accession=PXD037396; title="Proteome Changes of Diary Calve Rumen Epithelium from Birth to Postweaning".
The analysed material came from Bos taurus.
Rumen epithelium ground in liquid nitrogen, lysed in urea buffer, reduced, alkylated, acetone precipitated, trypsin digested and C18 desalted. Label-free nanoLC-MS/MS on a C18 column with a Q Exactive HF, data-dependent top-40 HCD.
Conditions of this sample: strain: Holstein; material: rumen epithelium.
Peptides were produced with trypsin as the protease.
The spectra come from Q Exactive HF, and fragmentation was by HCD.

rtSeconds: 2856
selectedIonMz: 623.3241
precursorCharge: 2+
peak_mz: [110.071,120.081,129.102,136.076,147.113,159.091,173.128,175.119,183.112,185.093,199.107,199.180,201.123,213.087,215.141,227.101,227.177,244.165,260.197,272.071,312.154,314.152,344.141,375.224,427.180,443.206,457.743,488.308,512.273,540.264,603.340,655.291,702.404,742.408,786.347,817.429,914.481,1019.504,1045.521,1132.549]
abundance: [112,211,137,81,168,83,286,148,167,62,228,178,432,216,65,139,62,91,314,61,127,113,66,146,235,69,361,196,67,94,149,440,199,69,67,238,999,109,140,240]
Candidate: ISMPDVDLDLK (99%)
Molecular formula: C54H92N12O19S; Mass error: +1.1 ppm; Share of listed intensity explained: 74%; From protein: AHNAK nucleoprotein (AHNAK, A0A3Q1NE82); Precursor neutral mass: 1244.634 Da; Residues the ladder does not order: none
Interpreted peaks:
914.481: y8
655.291: int(PDVDLD)
201.123: b2
457.743: y8^2
260.197: y2
173.128: a2
1132.549: y10
817.429: y7
427.180: int(PDVD)
213.087: int(PD)
702.404: y6
488.308: y4
147.113: y1
183.112: b2-18
603.340: y5
375.224: y3
1045.521: y9
129.102: y1-18
312.154: int(PDV)
314.152: b3-18
540.264: int(PDVDL)
185.093: int(PD-28)